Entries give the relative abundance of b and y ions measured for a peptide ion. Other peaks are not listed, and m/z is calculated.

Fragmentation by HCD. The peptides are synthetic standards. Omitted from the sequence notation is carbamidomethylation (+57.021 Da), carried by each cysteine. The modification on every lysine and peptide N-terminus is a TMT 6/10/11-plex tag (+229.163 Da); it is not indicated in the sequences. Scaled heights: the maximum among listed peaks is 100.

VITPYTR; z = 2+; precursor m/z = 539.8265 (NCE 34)
175.119	100	y1
276.167	6	y2
329.239	49	b1
442.323	33	b2
536.283	18	y4
543.370	75	b3
637.330	15	y5
750.414	35	y6
803.486	24	b5
904.534	13	b6

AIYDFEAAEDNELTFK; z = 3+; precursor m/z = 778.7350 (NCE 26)
376.276	48	y1
414.291	4	b2
523.344	68	y2
624.392	100	y3
692.382	14	b4
737.476	50	y4
839.450	14	b5
866.518	10	y5
968.493	28	b6
980.561	6	y6
1039.530	42	b7
1095.588	8	y7
1110.567	38	b8
1239.609	16	b9
1354.636	14	b10

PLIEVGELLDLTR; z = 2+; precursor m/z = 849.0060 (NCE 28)
175.119	27	y1
276.167	5	y2
389.251	100	y3
440.307	42	b2
504.278	10	y4
553.391	50	b3
617.362	6	y5
682.434	45	b4
730.446	23	y6
781.502	35	b5
838.524	11	b6
859.488	5	y7
916.510	37	y8
967.566	37	b7
1015.578	37	y9
1080.650	19	b8
1144.621	57	y10
1193.734	14	b9
1257.705	35	y11
1308.761	77	b10
1370.789	12	y12
1421.845	7	b11
1522.893	13	b12

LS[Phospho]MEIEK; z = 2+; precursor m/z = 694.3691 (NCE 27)
343.254	78	b1
376.276	100	y1
505.318	59	y2
510.253	61	b2
618.402	82	y3
641.293	18	b3
747.445	45	y4
770.336	27	b4
878.485	72	y5
883.420	13	b5
1012.462	13	b6
1045.484	9	y6

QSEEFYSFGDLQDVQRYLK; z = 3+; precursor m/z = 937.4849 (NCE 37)
120.081	19	imm. F
358.229	46	b1
376.276	49	y1
404.766	3	y4²⁺
445.261	14	b2
468.795	6	y5²⁺
489.360	17	y2
518.329	80	y6²⁺
574.303	25	b3
575.843	8	y7²⁺
639.872	4	y8²⁺
652.423	23	y3
696.414	100	y9²⁺
703.346	46	b4
753.927	3	y10²⁺
782.438	9	y11²⁺
808.524	3	y4
850.414	38	b5
855.972	7	y12²⁺
899.488	10	y13²⁺
981.020	8	y14²⁺
1013.478	20	b6
1035.651	11	y6
1054.554	9	y15²⁺
1080.016	4	b16²⁺
1100.510	13	b7
1119.076	7	y16²⁺
1150.678	5	y7
1161.547	2	b17²⁺
1183.597	5	y17²⁺
1218.089	7	b18²⁺
1227.113	15	y18²⁺
1247.578	5	b8
1278.737	4	y8
1304.600	4	b9
1391.821	5	y9
1419.627	14	b10
1532.711	2	b11
1563.869	2	y11
1775.796	3	b13

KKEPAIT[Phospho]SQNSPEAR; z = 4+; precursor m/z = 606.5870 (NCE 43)
175.119	80	y1
236.629	14	y4²⁺
246.156	100	y2
294.218	7	b1²⁺
315.567	7	b2³⁺
358.581	37	b3³⁺
375.199	18	y3
390.932	38	b4³⁺
414.611	92	b5³⁺
452.306	23	b6³⁺
472.251	70	y4
472.847	9	b2²⁺
537.368	41	b3²⁺
559.283	46	y5
585.894	24	b4²⁺
587.428	5	b1
621.413	73	b5²⁺
673.326	48	y6
677.955	14	b6²⁺
801.385	13	y7
888.417	20	y8

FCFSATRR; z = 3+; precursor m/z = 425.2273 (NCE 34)
166.114	3	y2²⁺
175.119	62	y1
216.638	3	y3²⁺
252.156	7	y4²⁺
295.672	8	y5²⁺
331.220	3	y2
369.206	6	y6²⁺
377.239	34	b1
432.268	11	y3
449.222	21	y7²⁺
503.305	11	y4
537.269	100	b2
550.281	23	b7²⁺
590.337	11	y5
684.338	22	b3
737.405	3	y6
771.370	10	b4
842.407	4	b5
897.436	2	y7
943.455	3	b6

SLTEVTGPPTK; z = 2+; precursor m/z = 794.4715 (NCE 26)
317.202	23	b1
376.276	23	y1
430.286	32	b2
477.323	3	y2
531.334	25	b3
574.376	15	y3
660.377	65	b4
671.429	100	y4
728.450	90	y5
759.445	82	b5
829.498	94	y6
860.493	63	b6
917.514	69	b7
928.567	37	y7
1014.567	6	b8
1057.609	20	y8
1158.657	28	y9
1212.667	8	b10
1271.741	12	y10

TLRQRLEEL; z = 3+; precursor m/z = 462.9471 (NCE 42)
132.102	89	y1
261.145	3	y2
300.705	51	b3²⁺
331.218	100	b1
364.734	26	b4²⁺
390.187	3	y3
442.785	14	b5²⁺
444.302	46	b2
472.270	17	y7²⁺
563.848	9	b7²⁺
600.403	9	b3
659.372	9	y5
728.462	14	b4
787.431	14	y6
1056.616	3	y8

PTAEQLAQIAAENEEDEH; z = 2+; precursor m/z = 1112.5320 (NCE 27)
156.077	100	y1
285.119	31	y2
400.146	37	y3
428.271	4	b2
499.308	5	b3
529.189	23	y4
628.350	22	b4
658.231	16	y5
756.409	5	b5
772.274	35	y6
869.493	12	b6
901.317	24	y7
940.530	14	b7
972.354	38	y8
1043.391	46	y9
1068.589	12	b8
1156.475	13	y10
1181.673	15	b9
1252.710	8	b10
1284.534	6	y11
1355.571	8	y12
1468.655	6	y13